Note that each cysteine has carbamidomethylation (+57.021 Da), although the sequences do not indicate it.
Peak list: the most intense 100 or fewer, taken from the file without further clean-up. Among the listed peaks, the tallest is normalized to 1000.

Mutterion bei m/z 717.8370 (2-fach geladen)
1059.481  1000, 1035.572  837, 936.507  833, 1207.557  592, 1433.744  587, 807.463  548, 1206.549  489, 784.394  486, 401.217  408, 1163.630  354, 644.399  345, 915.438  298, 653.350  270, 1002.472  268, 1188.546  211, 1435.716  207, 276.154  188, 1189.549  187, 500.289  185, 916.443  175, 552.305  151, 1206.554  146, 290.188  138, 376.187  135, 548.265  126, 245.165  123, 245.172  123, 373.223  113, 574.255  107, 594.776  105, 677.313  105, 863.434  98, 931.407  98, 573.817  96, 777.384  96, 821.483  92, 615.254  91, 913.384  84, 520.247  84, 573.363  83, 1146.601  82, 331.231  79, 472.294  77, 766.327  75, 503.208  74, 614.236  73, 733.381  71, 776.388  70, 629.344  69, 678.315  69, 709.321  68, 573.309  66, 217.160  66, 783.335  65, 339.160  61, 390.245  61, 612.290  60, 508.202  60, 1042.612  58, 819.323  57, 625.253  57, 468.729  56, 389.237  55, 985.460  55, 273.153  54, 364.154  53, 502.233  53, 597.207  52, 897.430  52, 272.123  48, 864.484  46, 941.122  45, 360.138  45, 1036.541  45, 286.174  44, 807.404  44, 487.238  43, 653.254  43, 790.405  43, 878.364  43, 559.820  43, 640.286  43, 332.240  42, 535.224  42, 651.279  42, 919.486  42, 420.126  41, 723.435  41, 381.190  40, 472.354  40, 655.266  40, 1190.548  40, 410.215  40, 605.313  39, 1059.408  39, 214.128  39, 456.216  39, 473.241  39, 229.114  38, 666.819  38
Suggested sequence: DIFGSMMTYLEK [very high]
Calculated monoisotopic mass: 1433.6571 Da; Intensity explained: 29%; Bonds covered: 9 of 11; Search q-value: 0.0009; Order taken from the database: D1-I2, E11-K12
Peak identities: 229.114 b2; 276.154 y2; 376.187 b3; 389.237 y3; 502.233 b5-H2O; 520.247 b5; 552.305 y4; 594.776 y10-H2O++; 651.279 b6; 653.350 y5; 709.321 precursor-NH3++; 784.394 y6; 897.430 y7-H2O; 915.438 y7; 916.443 y7 isotope; 1002.472 y8; 1059.481 y9; 1188.546 y10-H2O; 1189.549 y10-H2O isotope; 1190.548 y10-H2O 2nd isotope; 1206.554 y10

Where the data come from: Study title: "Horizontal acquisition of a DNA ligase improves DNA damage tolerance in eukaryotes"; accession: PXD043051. Species sampled: Adineta vaga. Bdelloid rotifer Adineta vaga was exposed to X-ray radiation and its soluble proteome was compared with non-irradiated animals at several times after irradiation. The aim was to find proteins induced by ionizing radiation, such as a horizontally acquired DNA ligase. Sample details: material: whole animal soluble protein extract. Digestion protease: trypsin. Instrument of acquisition: timsTOF Pro.